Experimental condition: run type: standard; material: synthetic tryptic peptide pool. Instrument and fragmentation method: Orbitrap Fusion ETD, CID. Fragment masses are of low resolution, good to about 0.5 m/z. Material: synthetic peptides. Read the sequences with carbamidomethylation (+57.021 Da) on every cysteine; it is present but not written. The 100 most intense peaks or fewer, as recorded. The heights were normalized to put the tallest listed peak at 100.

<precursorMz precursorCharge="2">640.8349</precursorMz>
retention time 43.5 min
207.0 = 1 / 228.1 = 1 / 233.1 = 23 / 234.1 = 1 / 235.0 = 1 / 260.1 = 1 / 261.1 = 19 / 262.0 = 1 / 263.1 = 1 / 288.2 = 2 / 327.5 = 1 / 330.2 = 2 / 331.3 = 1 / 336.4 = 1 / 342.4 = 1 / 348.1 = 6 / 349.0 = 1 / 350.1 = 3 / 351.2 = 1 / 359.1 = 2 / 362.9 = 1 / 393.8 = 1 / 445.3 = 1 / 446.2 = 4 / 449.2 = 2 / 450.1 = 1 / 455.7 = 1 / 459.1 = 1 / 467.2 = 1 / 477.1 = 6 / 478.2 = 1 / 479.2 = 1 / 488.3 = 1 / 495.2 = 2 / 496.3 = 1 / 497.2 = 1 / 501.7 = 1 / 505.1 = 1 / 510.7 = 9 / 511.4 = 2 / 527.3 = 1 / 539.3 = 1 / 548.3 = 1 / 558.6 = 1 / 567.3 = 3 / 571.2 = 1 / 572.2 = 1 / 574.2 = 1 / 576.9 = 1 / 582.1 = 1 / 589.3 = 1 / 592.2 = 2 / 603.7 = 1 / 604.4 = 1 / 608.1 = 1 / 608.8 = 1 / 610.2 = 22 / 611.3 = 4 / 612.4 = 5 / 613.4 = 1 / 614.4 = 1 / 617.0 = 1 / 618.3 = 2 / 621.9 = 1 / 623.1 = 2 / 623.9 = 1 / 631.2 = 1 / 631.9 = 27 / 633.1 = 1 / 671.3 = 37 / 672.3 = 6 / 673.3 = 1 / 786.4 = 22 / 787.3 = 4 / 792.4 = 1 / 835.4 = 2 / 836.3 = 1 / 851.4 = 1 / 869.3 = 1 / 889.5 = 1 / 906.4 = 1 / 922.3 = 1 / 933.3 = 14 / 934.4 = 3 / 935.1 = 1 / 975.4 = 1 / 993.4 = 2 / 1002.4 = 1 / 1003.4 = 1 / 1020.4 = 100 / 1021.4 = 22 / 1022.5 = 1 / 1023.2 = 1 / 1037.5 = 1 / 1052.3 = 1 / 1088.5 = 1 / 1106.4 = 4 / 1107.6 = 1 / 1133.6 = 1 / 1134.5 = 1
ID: FISFDPQSALR (high)
Mods: none | Formula: C59H89N15O17 | Theoretical neutral mass: 1279.6561 Da | Error: -0.7 ppm | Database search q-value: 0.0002 | Observed mass: 1279.655 Da | Stretches of unproven order: P6-Q7, A9-L10
Fragment assignments: y9 (1020.4), y6 (671.3), p-H2O++ (631.9), a2 (233.1), y7 (786.4), y9 isotope (1021.4), b5 (610.2), b2 (261.1), y8 (933.3), y9++ (510.7), b3 (348.1), y6 isotope (672.3), b4-H2O (477.1), b10 (1106.4), b5 isotope (611.3), y7 isotope (787.3), y4 (446.2), y8 isotope (934.4), y10++ (567.3), b3-H2O (330.2), b7 (835.4), b5-H2O (592.2), y3 (359.1), b4-H2O isotope (478.2), b7 isotope (836.3)